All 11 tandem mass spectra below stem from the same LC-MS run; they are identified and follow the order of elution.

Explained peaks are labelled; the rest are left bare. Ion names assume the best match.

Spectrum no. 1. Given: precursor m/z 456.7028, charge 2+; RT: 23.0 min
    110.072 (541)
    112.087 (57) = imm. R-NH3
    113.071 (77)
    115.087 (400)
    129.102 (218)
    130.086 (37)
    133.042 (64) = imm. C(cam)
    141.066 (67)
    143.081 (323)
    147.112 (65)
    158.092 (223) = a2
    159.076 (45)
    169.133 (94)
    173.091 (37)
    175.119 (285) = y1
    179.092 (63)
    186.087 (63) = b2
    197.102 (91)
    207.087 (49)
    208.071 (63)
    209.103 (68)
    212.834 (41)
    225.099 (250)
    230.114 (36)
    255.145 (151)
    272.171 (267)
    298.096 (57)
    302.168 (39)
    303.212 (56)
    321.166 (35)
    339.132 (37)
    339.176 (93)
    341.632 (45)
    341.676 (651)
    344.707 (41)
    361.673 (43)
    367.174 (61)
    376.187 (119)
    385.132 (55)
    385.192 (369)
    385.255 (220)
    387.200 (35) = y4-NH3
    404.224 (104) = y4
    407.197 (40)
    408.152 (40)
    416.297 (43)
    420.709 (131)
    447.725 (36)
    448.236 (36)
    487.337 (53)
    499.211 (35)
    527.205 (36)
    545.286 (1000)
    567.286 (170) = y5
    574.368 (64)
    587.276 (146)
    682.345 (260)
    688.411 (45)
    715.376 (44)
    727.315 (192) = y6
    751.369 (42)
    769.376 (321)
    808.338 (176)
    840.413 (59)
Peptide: NAC[+57.0215]YTGAR
Probability correct: 90%
Alternative assignments: nothing close
Calculated mass: 911.3920 Da | Mass error: -1.0 ppm | Bond coverage: 4 of 7
Looks chimeric with: AASHC[+57.0215]LPR (2+, m/z 456.23): b2 = 143.081, b3 = 230.114, y2 = 272.171, b4 = 367.174, y3 = 385.255, b5 = 527.205, y4 = 545.286, y5 = 682.345, y6 = 769.376, y7 = 840.413

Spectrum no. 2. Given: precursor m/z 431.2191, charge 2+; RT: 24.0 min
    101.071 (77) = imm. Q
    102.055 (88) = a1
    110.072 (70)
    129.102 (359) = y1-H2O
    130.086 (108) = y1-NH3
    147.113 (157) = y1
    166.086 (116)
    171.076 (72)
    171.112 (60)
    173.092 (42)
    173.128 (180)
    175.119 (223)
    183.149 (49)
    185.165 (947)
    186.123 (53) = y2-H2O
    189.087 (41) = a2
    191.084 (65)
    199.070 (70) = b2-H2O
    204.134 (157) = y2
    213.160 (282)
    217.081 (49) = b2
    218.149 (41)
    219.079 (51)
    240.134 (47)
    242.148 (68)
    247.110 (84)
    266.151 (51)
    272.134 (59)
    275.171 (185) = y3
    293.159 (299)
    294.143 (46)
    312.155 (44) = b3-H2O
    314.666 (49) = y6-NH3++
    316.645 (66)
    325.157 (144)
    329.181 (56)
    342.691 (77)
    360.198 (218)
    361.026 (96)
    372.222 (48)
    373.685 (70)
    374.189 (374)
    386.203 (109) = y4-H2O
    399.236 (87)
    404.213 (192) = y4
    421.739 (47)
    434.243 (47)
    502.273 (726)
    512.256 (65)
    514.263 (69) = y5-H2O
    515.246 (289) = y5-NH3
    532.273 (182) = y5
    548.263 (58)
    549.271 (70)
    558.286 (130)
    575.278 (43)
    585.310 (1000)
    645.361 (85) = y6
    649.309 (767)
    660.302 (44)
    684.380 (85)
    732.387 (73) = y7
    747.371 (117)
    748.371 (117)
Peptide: ESLQEAGK
Probability correct: 99%
Alternative assignments: nothing close
Calculated mass: 860.4240 Da | Mass error: -0.4 ppm | Bond coverage: 7 of 7

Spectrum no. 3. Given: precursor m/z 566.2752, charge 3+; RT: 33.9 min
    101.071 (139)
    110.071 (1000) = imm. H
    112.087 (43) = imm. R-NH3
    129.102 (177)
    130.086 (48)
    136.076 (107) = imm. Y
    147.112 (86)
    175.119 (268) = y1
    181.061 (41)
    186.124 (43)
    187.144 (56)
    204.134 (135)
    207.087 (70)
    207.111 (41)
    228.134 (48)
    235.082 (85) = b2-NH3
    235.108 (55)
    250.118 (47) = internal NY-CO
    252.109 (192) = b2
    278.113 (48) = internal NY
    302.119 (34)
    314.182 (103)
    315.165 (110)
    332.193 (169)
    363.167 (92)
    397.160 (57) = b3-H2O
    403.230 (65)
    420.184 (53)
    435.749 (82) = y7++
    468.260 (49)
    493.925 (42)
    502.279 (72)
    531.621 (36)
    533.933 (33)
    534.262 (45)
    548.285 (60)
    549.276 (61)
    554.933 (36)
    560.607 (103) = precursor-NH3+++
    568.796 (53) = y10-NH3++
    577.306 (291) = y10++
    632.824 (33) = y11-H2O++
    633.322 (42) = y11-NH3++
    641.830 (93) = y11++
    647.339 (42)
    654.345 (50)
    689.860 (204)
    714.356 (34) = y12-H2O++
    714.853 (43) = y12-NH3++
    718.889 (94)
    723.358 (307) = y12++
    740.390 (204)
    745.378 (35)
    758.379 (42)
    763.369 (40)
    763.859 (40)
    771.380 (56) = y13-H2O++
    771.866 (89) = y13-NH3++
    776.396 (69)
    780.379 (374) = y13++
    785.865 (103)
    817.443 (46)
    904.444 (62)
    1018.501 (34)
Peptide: HNYEGPETHTSLRR
Probability correct: 90%
Alternative assignments: nothing close
Calculated mass: 1695.8077 Da | Mass error: -2.3 ppm | Bond coverage: 6 of 13

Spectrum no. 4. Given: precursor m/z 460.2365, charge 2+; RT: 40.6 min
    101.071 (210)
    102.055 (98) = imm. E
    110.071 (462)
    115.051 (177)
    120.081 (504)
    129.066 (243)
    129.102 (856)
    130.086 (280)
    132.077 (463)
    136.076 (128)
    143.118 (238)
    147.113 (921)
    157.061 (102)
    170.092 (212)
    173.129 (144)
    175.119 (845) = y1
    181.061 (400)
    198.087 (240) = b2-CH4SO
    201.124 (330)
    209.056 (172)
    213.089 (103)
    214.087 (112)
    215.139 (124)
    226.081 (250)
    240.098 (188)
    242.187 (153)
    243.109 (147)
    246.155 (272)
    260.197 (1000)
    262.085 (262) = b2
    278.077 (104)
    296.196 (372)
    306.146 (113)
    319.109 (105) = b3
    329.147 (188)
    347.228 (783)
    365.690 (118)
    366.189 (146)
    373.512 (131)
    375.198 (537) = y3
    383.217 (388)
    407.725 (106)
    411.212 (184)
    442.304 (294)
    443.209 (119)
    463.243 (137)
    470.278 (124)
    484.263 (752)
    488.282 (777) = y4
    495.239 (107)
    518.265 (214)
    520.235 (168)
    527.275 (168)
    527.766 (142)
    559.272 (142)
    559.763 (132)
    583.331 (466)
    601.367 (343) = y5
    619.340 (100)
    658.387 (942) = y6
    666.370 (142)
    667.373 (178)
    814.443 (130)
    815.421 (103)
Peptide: NM[+15.9949]GIIAER
Probability correct: 99%
Alternative assignments: nothing close
Calculated mass: 918.4593 Da | Mass error: -0.9 ppm | Bond coverage: 5 of 7

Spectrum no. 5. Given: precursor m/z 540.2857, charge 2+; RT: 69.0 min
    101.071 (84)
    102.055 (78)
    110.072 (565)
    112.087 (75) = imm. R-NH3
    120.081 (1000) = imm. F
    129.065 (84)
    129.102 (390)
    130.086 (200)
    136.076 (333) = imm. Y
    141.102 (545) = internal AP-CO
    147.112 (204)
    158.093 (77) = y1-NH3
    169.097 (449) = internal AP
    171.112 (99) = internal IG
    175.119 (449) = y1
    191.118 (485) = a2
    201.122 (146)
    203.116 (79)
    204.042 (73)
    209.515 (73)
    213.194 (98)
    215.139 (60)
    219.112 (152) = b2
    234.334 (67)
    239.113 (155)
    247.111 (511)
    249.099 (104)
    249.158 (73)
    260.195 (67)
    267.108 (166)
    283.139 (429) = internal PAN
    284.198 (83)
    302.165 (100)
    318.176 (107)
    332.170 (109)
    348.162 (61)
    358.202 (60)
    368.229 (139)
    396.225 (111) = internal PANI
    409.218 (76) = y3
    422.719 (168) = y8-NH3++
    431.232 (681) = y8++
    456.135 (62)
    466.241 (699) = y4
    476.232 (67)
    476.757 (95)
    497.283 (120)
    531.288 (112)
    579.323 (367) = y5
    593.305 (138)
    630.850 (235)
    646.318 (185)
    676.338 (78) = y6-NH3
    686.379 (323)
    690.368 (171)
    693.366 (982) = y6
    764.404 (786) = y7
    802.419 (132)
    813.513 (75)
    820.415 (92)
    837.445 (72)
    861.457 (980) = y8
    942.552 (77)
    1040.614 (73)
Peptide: FAPANIGYAR
Probability correct: 99%
Alternative assignments: nothing close
Calculated mass: 1078.5560 Da | Mass error: +0.8 ppm | Bond coverage: 7 of 9

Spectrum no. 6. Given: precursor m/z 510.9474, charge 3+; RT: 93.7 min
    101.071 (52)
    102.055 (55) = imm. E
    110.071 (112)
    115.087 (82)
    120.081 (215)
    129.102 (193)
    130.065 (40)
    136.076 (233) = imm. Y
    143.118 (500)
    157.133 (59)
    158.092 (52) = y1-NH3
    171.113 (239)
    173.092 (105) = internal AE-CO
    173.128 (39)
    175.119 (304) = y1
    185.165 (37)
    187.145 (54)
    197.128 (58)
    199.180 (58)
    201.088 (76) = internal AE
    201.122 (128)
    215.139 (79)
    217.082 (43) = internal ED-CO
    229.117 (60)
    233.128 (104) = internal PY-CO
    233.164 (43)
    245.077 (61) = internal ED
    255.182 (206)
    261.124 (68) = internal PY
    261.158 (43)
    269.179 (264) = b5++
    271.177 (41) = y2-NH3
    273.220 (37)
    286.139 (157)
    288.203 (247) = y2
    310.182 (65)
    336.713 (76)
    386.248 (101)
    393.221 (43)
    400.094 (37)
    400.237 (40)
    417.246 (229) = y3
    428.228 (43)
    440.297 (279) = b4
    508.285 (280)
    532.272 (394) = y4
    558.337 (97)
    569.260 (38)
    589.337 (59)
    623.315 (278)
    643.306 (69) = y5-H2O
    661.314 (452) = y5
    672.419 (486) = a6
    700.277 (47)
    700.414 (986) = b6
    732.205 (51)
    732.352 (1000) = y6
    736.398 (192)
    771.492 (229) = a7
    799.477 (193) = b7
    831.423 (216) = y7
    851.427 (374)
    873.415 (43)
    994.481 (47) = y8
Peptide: GRLLPYVAEDELR
Probability correct: 99%
Alternative assignments: nothing close
Calculated mass: 1529.8202 Da | Mass error: +0.1 ppm | Bond coverage: 9 of 12
Looks chimeric with: GLDIDGLYR (2+, m/z 511.27): b2 = 171.113, b3 = 286.139, y4 = 508.285, y5 = 623.315, y6 = 736.398, y7 = 851.427

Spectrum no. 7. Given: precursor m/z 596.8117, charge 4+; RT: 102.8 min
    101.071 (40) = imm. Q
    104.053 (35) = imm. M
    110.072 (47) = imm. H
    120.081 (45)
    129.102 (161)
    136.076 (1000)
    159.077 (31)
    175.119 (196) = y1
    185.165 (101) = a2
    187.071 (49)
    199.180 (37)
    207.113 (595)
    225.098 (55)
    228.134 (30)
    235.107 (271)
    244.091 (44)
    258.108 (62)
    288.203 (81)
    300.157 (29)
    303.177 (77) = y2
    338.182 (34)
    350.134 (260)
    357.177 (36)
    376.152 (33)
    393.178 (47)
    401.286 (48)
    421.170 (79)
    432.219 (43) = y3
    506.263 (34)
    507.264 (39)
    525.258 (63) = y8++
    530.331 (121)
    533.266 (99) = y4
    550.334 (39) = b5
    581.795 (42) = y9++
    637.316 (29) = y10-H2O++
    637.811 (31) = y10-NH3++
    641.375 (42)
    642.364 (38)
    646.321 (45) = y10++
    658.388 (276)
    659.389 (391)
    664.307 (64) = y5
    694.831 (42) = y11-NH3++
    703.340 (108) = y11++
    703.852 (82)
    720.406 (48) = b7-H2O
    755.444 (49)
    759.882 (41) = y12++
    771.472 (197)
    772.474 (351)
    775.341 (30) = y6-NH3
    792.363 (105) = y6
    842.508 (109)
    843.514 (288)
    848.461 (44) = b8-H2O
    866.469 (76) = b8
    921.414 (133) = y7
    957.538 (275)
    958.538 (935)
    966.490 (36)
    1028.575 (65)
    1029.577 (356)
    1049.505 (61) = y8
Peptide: LVSHLTSQLNELKEQMTEQR
Probability correct: 99%
Alternative assignments: nothing close
Calculated mass: 2383.2166 Da | Mass error: +0.5 ppm | Bond coverage: 13 of 19
Looks chimeric with: YADALQEIIR (2+, m/z 596.32): b2 = 235.107, y2 = 288.203, b3 = 350.134, y3 = 401.286, b4 = 421.170, y4 = 530.331, y5 = 658.388, y6 = 771.472, y7 = 842.508, y8 = 957.538, y9 = 1028.575

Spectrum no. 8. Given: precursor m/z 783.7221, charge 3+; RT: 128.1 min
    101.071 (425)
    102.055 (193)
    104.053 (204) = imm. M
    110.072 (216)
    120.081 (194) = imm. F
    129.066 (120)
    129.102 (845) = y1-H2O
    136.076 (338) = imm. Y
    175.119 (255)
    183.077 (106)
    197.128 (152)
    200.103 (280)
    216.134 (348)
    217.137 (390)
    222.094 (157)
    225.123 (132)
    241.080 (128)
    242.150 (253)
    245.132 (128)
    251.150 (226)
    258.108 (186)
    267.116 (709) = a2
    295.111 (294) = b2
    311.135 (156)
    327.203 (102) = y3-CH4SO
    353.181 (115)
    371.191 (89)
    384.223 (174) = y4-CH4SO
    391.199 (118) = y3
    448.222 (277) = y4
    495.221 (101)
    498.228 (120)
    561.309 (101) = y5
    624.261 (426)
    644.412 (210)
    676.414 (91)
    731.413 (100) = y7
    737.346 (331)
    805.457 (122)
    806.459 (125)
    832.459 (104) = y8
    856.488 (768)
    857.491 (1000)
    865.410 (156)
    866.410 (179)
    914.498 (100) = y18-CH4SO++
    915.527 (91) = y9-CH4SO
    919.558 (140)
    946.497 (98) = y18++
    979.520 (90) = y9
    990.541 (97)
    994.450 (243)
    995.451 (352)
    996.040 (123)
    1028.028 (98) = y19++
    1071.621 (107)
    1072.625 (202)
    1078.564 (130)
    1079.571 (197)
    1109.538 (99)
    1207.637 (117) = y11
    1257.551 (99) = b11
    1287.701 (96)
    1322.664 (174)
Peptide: MYYSGVDPTKDIFTGLIGPM[+15.9949]K
Probability correct: 99%
Alternative assignments: nothing close
Calculated mass: 2348.1432 Da | Mass error: +0.5 ppm | Bond coverage: 10 of 20
Looks chimeric with: LHDEEIQELQAQIQEQHVQIDVDVSKPDLTAALR (5+, m/z 782.61): y1 = 175.119, b2 = 251.150, b4 = 495.221, b5 = 624.261, y6 = 644.412, b6 = 737.346, y8 = 856.488, b7 = 865.410, b8 = 994.450, y10 = 1071.621

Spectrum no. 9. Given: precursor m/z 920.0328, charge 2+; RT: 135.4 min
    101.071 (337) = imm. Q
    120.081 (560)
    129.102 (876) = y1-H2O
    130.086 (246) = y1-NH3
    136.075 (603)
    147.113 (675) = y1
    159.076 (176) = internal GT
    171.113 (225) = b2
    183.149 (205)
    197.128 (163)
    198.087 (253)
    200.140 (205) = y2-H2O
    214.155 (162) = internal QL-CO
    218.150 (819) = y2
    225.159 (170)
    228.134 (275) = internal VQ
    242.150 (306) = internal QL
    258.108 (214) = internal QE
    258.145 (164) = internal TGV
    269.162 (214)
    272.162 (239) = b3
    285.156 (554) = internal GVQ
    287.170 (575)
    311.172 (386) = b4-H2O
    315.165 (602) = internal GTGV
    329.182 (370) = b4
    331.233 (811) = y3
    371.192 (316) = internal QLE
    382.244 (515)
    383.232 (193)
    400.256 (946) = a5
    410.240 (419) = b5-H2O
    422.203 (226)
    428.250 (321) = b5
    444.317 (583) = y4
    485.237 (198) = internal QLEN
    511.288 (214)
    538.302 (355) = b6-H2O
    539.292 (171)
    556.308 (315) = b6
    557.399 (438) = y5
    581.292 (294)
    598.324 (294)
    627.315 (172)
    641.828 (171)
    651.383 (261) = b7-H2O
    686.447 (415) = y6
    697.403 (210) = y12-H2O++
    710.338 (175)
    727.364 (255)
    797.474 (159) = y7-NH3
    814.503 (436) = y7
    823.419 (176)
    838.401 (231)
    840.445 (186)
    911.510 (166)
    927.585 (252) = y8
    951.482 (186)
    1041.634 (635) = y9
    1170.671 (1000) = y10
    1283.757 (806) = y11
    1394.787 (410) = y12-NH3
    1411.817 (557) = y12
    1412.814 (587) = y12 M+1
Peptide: LGTGVQLENLQELLLAK
Probability correct: 99%
Alternative assignments: nothing close
Calculated mass: 1838.0513 Da | Mass error: -0.1 ppm | Bond coverage: 15 of 16

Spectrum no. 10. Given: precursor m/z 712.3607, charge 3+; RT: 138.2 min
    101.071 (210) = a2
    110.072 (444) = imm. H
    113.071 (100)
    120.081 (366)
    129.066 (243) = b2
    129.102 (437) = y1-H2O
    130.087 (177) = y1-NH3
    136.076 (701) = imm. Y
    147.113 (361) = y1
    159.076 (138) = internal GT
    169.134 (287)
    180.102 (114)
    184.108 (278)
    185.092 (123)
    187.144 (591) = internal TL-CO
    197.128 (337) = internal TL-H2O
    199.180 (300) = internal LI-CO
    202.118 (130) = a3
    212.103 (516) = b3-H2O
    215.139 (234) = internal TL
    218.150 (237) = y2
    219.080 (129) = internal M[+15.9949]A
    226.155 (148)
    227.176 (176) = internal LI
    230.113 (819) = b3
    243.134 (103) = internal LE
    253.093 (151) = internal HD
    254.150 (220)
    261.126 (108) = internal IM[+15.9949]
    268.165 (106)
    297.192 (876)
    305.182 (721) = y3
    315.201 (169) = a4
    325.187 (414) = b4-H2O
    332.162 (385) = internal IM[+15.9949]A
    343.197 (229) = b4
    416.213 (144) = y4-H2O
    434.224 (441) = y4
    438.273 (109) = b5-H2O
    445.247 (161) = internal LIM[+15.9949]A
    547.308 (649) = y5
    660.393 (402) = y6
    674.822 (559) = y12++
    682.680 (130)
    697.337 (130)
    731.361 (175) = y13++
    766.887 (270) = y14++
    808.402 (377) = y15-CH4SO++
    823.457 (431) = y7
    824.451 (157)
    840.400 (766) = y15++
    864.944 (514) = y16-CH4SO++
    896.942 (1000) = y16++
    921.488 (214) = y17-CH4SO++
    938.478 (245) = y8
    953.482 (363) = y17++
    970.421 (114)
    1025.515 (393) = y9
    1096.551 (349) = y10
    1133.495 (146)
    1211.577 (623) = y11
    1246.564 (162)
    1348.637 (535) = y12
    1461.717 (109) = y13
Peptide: AGTLIM[+15.9949]ALHDASDYLLESAK
Probability correct: 99%
Alternative assignments: nothing close
Calculated mass: 2134.0616 Da | Mass error: -0.6 ppm | Bond coverage: 18 of 19

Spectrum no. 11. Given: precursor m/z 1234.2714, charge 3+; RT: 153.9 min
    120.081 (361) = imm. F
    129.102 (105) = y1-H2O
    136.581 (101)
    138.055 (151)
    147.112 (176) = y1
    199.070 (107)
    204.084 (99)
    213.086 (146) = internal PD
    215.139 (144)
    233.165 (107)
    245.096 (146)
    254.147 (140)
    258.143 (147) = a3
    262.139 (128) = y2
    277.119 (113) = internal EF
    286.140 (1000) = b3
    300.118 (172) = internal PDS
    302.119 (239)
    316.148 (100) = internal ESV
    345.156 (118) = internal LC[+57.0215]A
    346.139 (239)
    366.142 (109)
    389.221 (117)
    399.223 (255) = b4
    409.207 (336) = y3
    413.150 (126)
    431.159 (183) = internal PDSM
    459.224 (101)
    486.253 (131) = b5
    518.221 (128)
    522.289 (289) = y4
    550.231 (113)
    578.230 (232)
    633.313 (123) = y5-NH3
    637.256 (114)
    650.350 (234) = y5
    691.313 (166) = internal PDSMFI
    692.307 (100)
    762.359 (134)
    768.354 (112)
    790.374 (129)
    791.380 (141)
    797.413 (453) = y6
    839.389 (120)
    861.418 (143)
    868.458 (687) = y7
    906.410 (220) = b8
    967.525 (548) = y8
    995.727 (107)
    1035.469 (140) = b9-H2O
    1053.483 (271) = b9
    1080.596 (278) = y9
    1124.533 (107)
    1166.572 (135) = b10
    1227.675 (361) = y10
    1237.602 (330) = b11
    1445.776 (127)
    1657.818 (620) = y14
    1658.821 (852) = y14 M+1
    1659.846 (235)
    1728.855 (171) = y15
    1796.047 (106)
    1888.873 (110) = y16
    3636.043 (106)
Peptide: DGLISYQEFLAFESVLC[+57.0215]APDSMFIVAFQLFDK
Probability correct: 99%
Alternative assignments: nothing close
Calculated mass: 3699.7881 Da | Mass error: +1.2 ppm | Bond coverage: 20 of 31

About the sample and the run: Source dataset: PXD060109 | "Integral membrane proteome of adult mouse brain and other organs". The sample derives from Mus musculus. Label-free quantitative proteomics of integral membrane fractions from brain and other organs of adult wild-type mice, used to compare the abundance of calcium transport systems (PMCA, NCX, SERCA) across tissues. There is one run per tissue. The peptides result from digestion with trypsin.